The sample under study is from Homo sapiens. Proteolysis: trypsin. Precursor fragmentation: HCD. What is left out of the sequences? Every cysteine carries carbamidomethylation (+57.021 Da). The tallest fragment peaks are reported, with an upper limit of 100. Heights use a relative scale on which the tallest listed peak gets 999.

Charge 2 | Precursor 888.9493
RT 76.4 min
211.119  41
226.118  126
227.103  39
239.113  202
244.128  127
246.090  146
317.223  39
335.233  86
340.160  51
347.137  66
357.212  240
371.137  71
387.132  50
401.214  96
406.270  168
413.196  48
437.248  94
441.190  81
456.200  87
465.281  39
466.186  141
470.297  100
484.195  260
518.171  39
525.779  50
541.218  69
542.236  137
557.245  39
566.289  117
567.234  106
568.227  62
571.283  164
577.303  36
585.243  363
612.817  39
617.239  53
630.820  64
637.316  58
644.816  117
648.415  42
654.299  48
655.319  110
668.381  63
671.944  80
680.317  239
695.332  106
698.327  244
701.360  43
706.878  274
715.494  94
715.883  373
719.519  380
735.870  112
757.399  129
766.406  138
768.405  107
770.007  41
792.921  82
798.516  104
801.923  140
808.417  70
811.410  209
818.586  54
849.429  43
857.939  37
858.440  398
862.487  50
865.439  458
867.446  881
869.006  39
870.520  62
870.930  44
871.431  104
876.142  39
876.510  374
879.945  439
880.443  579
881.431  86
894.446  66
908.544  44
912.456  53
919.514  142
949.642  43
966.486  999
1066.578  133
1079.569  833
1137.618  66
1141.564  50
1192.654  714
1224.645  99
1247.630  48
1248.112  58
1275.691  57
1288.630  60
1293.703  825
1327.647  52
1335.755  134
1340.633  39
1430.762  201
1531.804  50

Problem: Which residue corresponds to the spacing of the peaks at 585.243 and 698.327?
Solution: The distance between the peaks is 113.084, which fits the residue mass of leucine or isoleucine (L/I), 113.084.

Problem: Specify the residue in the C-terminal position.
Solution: Arginine, i.e. R.

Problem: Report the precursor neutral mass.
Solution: Subtract 1.00728 from the m/z and multiply the result by 2: 1775.884 Da.

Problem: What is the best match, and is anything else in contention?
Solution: (carb)-MATHTLITGLEEYVR (99%)

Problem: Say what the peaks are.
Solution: 437.248 [y3 +YVR], 566.289 [y4 +E], 695.332 [y5 +E], 808.417 [y6 +L], 865.439 [y7 +G], 966.486 [y8 +T], 1079.569 [y9 +I], 1192.654 [y10 +L], 1293.703 [y11 +T], 1430.762 [y12 +H], 715.883 [y12²⁺], 1531.804 [y13 +T], 766.406 [y13²⁺], 801.923 [y14²⁺ +A], 246.090 [b2 +(carb)-MA], 347.137 [b3 +T], 484.195 [b4 +H], 585.243 [b5 +T], 698.327 [b6 +L], 811.410 [b7 +I], 912.456 [b8 +T], 1275.691 [y11-H2O], 706.878 [y12-H2O²⁺], 757.399 [y13-H2O²⁺], 792.921 [y14-H2O²⁺], 466.186 [b4-H2O], 567.234 [b5-H2O], 680.317 [b6-H2O], 894.446 [b8-H2O], 456.200 [a4], 557.245 [a5], 879.945 [precursor-H2O²⁺], 880.443 [precursor-NH3²⁺], 211.119 [internal TH-CO], 239.113 [internal TH], 340.160 [internal THT], 465.281 [internal HTLI]

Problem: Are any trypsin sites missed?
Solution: None.

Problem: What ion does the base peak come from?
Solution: The signal at m/z 966.486 is annotated y8: the last 8 residues (TGLEEYVR), charge 1+.